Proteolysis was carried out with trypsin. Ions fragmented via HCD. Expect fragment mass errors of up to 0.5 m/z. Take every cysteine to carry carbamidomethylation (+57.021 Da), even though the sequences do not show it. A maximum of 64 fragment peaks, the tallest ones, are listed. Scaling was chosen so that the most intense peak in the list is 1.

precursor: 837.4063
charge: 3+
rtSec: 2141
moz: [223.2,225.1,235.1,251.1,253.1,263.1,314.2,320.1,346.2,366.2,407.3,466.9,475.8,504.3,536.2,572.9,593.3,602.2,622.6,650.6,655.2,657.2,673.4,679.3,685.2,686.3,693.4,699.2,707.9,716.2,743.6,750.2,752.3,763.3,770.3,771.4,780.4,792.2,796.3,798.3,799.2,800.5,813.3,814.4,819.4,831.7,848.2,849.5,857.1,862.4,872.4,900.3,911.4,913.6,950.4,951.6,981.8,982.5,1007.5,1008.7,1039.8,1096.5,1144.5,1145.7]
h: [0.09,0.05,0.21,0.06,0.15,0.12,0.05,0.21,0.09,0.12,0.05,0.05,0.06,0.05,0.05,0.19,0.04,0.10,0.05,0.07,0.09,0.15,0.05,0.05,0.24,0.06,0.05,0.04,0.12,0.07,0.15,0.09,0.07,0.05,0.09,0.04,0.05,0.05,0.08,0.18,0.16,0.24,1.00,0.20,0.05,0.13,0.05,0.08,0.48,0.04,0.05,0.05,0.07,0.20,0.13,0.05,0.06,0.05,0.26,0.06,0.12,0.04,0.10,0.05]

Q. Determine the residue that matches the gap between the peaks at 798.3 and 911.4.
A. Here the gap is 113.1, a match for leucine or isoleucine (L/I) with its residue mass of 113.1.

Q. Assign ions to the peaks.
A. {"y4": 346.2, "y7": 602.2, "y8": 716.2, "y9": 813.3, "y9(2+)": 407.3, "y10": 950.4, "y10(2+)": 475.8, "y11": 1007.5, "y12": 1144.5, "y12(2+)": 572.9, "y15(2+)": 679.3, "y16(2+)": 707.9, "y18(2+)": 800.5, "y19(2+)": 857.1, "y20(2+)": 913.6, "y21(3+)": 655.2, "y22(2+)": 1039.8, "y24(3+)": 750.2, "b2": 263.1, "b3": 320.1, "b6": 685.2, "b7": 798.3, "b8": 911.4, "b10": 1096.5, "b15(2+)": 752.3, "b17(2+)": 849.5, "y9-17": 796.3, "b7-18": 780.4, "a2": 235.1, "a7": 770.3, "y17(2+) or b15-18(2+)": 743.6, "precursor-18(3+)": 831.7, "b6+i": 686.3, "y9+i": 814.4, "y11+i": 1008.7}

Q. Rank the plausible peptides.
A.
- DFGIDHIINAGGGVHGHPNGAQGGGR [very strong]

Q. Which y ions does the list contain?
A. y4, y7, y8, y9, y10, y11, y12, y15, y16, y18, y19, y20, y21, y22 and y24.

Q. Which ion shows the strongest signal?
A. m/z 813.3 is y9: the last 9 residues (PNGAQGGGR), charge 1+.